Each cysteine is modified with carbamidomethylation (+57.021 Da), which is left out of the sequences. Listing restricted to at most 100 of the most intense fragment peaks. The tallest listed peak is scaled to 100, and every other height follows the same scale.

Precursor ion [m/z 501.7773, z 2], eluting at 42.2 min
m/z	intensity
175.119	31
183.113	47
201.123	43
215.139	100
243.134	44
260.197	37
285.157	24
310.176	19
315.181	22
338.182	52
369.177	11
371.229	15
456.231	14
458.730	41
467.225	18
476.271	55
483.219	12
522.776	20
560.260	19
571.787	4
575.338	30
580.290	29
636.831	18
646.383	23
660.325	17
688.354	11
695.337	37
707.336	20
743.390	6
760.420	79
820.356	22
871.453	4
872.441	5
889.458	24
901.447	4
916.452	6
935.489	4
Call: IENAVSELK (about even); or LENAVSELK (about even)
Observed mass: 1001.540 Da
Fragment annotation for the leading candidate: 215.139 = a2; 243.134 = b2; 260.197 = y2; 285.157 = internal-NAV; 315.181 = y6-NH3^2; 371.229 = y3-H2O; 476.271 = y4; 575.338 = y5; 646.383 = y6; 743.390 = y7-NH3; 760.420 = y7; 871.453 = y8-H2O; 872.441 = y8-NH3; 889.458 = y8

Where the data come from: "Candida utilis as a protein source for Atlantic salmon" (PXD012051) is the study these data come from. In terms of species, the sample is from Salmo salar. The sample: material: blood plasma. The peptides result from digestion with trypsin. Analysis was carried out on Q Exactive.